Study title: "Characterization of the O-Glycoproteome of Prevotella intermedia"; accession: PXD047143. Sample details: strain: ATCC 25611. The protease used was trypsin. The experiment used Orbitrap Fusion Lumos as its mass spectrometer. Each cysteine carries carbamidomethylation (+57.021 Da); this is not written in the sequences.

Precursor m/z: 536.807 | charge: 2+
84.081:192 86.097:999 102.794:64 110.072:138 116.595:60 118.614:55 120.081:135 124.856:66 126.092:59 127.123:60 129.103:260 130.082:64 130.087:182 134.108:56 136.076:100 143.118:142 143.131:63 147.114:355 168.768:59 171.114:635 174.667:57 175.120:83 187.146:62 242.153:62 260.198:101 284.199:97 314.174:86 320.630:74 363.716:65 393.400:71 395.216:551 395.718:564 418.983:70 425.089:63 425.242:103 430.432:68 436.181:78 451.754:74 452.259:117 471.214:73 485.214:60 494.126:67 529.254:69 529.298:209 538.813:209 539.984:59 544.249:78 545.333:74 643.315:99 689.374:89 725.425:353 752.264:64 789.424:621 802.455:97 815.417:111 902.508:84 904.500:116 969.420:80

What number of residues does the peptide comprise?
The peptide has 10 residues.

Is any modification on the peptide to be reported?
Yes, list oxidation on M5.

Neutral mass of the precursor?
1071.599 Da, i.e. (m/z − 1.00728) × 2.

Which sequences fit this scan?
VAIPM[+15.9949]DAIVK (confidence 95%)

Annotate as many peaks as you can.
84.081 = immonium K-NH3 | 86.097 = immonium L/I | 129.103 = y1-H2O | 130.087 = y1-NH3 | 143.118 = a2 | 147.114 = y1 | 171.114 = b2 | 284.199 = b3 | 395.216 = y7^2 | 395.718 = y7^2 M+1 | 451.754 = y8^2 | 544.249 = int(PM[+15.9949]DAI) | 545.333 = y5 | 643.315 = b6 | 725.425 = y7-CH4SO | 789.424 = y7 | 902.508 = y8

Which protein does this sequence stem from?
DUF4230 domain-containing protein (CTM50_12105, A0A2D3NFE1), residues 86 to 95.

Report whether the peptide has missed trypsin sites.
Zero.

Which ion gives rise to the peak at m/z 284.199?
The peak at m/z 284.199 belongs to b3, i.e. the first 3 residues (VAI), charge 1+.

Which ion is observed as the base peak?
The ion immonium L/I gives the peak at m/z 86.097; it corresponds to the immonium ion of leucine or isoleucine.